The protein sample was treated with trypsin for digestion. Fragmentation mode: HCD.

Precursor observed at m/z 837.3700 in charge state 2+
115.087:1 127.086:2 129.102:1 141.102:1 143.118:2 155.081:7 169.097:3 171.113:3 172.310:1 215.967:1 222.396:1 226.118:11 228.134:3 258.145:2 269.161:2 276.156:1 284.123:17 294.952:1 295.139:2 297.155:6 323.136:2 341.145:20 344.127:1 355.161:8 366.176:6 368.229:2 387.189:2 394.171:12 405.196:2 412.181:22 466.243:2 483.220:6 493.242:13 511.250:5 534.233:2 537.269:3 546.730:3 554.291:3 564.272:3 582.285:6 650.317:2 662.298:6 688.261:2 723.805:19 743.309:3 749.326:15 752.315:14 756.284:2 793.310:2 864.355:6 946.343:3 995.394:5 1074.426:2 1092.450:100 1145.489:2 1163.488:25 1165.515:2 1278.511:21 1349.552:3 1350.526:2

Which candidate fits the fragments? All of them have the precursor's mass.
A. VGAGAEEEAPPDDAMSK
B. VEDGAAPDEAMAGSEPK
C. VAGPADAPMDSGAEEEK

Answer: C, VAGPADAPMDSGAEEEK.

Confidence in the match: very strong
Labelled peaks: 127.086 is int GP-CO; 129.102 is y_1-H2O; 141.102 is int PA-CO; 143.118 is a_2; 155.081 is int GP; 169.097 is int PA; 171.113 is b_2; 226.118 is int AGP; 228.134 is b_3; 258.145 is y_2-H2O; 276.156 is y_2; 284.123 is int PAD; 297.155 is int AGPA; 341.145 is int GPAD; 344.127 is int PMD; 355.161 is int PADA; 387.189 is y_3-H2O; 405.196 is y_3; 493.242 is b_6-H2O; 511.250 is b_6; 534.233 is y_4; 546.730 is y_10^2; 554.291 is a_7; 564.272 is b_7-H2O; 582.285 is b_7; 662.298 is y_6; 723.805 is y_14^2; 743.309 is y_15-H2O^2; 749.326 is y_7; 752.315 is y_15^2; 864.355 is y_8; 995.394 is y_9; 1092.450 is y_10; 1163.488 is y_11; 1278.511 is y_12; 1349.552 is y_13